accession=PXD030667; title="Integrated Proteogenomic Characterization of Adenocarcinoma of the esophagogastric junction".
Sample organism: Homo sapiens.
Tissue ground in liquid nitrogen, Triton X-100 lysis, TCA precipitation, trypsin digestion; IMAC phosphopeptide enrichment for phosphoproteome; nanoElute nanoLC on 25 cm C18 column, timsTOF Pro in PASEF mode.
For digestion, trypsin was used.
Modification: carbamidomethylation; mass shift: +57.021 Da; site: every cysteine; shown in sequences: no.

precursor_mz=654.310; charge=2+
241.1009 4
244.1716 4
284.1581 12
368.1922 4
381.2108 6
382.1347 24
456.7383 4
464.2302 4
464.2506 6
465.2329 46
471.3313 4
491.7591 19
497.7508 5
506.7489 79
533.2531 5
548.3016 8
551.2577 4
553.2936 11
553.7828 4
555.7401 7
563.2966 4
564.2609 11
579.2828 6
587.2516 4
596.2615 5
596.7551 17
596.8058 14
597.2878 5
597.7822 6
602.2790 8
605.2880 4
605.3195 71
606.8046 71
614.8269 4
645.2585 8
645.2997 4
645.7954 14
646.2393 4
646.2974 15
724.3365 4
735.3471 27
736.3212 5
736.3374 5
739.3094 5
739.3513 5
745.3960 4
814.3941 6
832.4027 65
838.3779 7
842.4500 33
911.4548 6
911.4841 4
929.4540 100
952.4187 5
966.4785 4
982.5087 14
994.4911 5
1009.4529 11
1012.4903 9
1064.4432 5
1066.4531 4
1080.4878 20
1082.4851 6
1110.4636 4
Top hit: NLAS[+79.9663]PNCVKPK, 0.99
Modified residues: phosphorylation on S4 | Molecular formula: C52H91N16O19PS | Calculated monoisotopic mass: 1306.6105 Da | Share of listed intensity explained: 29% | Precursor neutral mass: 1306.605 Da | Residues the ladder does not order: N6-C7, V8-K9, P10-K11
Fragment assignments: 368.1922: b4-98, 471.3313: y4, 491.7591: y9-98(2+), 548.3016: y10-98(2+), 579.2828: b6-98, 597.2878: y10(2+), 605.3195: parent-98(2+), 645.2997: parent-18(2+), 645.7954: parent-17(2+), 646.2974: parent-17(2+)+i, 739.3094: b7-98, 745.3960: y6, 838.3779: b8-98, 842.4500: y7, 911.4841: y8-98, 966.4785: b9-98, 982.5087: y9-98, 1009.4529: y8, 1064.4432: b9, 1080.4878: y9